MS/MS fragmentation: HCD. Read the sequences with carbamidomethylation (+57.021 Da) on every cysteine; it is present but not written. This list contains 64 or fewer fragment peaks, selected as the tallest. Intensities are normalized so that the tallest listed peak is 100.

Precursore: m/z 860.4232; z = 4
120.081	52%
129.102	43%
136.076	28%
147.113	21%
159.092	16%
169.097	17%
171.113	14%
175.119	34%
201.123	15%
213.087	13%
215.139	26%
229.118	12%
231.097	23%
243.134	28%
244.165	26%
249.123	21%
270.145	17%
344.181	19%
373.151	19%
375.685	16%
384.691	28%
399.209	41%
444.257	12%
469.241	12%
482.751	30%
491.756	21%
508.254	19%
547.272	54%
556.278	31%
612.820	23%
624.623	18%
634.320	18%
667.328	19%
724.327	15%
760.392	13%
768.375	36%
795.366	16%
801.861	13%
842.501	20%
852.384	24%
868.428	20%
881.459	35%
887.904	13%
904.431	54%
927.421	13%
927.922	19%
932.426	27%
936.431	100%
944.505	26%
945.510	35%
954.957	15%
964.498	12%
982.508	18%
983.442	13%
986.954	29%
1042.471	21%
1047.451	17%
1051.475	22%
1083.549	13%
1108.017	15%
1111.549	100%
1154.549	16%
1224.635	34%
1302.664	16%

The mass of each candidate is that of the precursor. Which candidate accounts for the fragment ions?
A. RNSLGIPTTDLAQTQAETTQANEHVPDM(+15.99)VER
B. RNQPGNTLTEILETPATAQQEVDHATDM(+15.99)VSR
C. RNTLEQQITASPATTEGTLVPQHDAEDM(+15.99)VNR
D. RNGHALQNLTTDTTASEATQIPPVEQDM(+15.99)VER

Choice B (RNQPGNTLTEILETPATAQQEVDHATDM(+15.99)VSR). Matching b and y ions: 2 for A, 25 for B, 1 for C and 1 for D.

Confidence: almost certain, 99%
Peak identities:
  169.097 int(PA)
  175.119 y1
  201.123 int(EV-CO)
  213.087 int(TE-H2O)
  215.139 int(TL)
  229.118 int(EV)
  231.097 int(TE)
  243.134 int(EI)
  270.145 int(TPA)
  344.181 int(LTE)
  375.685 b7-H2O²⁺
  384.691 b7²⁺
  399.209 b3
  444.257 y4-CH4SO
  469.241 int(PATAQ)
  482.751 b9-H2O²⁺
  491.756 b9²⁺
  508.254 y4
  547.272 b10-H2O²⁺
  556.278 b10²⁺
  612.820 b11²⁺
  624.623 y17³⁺
  667.328 b6
  724.327 y6
  768.375 b7
  795.366 y7
  801.861 y14²⁺
  852.384 y15²⁺
  868.428 y8-CH4SO
  881.459 b8
  887.904 y16²⁺
  904.431 y17-CH4SO²⁺
  927.421 y17-H2O²⁺
  927.922 y17-NH3²⁺
  932.426 y8
  936.431 y17²⁺
  954.957 y18-CH4SO²⁺
  964.498 b9-H2O
  982.508 b9
  986.954 y18²⁺
  1042.471 y19-H2O²⁺
  1047.451 y9
  1051.475 y19²⁺
  1083.549 a10
  1108.017 y20²⁺
  1111.549 b10
  1224.635 b11